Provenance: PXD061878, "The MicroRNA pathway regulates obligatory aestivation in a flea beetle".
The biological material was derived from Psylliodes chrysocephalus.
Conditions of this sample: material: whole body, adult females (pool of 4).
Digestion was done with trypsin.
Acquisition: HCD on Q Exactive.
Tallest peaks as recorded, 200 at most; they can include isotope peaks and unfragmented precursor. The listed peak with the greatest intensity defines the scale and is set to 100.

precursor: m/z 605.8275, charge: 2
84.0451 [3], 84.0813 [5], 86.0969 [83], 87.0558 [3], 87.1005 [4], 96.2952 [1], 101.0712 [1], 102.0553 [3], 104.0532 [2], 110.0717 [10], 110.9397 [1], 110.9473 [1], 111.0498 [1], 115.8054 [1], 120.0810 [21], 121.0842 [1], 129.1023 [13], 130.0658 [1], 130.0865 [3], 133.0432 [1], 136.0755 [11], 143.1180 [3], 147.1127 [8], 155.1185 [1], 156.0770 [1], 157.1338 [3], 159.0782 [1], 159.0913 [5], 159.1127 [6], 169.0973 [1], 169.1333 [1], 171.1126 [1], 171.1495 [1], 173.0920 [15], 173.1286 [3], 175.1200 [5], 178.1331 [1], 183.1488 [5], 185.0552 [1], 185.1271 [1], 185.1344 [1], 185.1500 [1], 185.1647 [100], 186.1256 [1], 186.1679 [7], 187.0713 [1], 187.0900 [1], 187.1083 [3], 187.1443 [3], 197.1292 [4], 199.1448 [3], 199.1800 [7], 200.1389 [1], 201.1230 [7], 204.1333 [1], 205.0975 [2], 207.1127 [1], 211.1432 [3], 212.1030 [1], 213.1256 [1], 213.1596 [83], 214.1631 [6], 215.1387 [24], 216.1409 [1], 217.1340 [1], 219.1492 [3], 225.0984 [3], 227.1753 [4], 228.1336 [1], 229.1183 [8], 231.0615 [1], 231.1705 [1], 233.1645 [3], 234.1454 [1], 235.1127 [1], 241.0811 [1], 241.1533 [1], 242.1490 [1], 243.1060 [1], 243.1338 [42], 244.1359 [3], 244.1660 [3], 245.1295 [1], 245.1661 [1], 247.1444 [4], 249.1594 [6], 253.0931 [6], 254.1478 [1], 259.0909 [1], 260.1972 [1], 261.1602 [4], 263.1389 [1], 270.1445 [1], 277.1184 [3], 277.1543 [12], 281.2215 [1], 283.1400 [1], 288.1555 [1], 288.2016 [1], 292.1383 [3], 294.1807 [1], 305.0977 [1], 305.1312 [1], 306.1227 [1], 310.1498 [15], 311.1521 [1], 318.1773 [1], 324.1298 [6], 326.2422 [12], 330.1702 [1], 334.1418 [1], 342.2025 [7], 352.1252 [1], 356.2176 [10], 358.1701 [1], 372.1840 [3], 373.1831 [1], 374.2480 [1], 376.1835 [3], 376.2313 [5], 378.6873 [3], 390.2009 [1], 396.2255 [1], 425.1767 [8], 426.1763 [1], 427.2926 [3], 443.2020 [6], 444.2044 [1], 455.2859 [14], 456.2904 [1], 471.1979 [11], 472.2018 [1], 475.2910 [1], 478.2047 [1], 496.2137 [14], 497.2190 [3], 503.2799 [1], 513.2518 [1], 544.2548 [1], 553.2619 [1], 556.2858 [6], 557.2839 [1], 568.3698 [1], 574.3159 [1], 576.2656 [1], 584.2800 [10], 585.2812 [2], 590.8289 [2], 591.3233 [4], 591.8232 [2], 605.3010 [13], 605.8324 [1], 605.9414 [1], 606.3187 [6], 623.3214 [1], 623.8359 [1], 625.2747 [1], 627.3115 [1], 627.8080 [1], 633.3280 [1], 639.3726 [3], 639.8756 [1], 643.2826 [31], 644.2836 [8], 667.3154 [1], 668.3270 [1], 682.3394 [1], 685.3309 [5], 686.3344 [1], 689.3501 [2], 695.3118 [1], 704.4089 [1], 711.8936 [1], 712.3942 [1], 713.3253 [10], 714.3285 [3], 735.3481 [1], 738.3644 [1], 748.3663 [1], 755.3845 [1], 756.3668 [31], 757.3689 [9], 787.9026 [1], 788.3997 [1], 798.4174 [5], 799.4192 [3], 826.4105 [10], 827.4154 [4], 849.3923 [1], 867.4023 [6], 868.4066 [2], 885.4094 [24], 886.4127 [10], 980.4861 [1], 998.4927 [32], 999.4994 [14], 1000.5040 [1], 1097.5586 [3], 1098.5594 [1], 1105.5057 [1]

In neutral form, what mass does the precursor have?
1209.640 Da, from (m/z − 1.00728) × 2.

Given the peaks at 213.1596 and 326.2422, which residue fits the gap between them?
The spacing comes out at 113.0826. That corresponds to leucine or isoleucine (L/I), residue mass 113.0841.

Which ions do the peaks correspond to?
185.16 is a2+ | 86.10 is imm(L/I) | 213.16 is b2+ | 243.13 is IE internal | 998.49 is y9+ | 643.28 is y6+ | 756.37 is y7+ | 215.14 is IE-CO internal | 885.41 is y8+ | 120.08 is imm(F) | 173.09 is y2+ | 310.15 is y3+ | 455.29 is b4+ | 496.21 is y5+ | 999.50 is y9+ 13C | 326.24 is b3+ | 471.20 is FADH internal | 110.07 is imm(H) | 886.41 is y8+ 13C | 356.22 is IEI internal | 757.37 is y7+ 13C | 644.28 is y6+ 13C | 425.18 is y4+ | 342.20 is VIE internal | 186.17 is a2+ 13C | 324.13 is ADH internal | 214.16 is b2+ 13C | 867.40 is y8-H2O+ | 253.09 is DH internal | 261.16 is IF internal | 87.10 is imm(L/I) 13C | 102.06 is imm(E) | 292.14 is y3-H2O+ | 233.16 is IF-CO internal | 244.14 is IE internal 13C | 84.05 is imm(E-H2O) | 225.10 is DH-CO internal | 497.22 is y5+ 13C | 1097.56 is y10+ | 427.29 is a4+ | 378.69 is y7++ | 868.41 is y8-H2O+ 13C | 121.08 is imm(F) 13C | 456.29 is b4+ 13C | 187.07 is AD internal | 568.37 is b5+ | 334.14 is FAD internal | 311.15 is y3+ 13C | 625.27 is y6-H2O+ | 472.20 is FADH internal 13C | 390.20 is EIF internal | 216.14 is IE-CO internal 13C | 980.49 is y9-H2O+ | 478.20 is y5-H2O+ | 1098.56 is y10+ 13C | 1000.50 is y9+ 13C2 | 426.18 is y4+ 13C

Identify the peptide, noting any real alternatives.
LVIEIFADHPG
Match probability: 99%

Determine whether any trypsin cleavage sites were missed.
No missed cleavages.

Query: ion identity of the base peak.
m/z 185.1647 = a2+; the first 2 residues (LV), charge 1+, minus CO.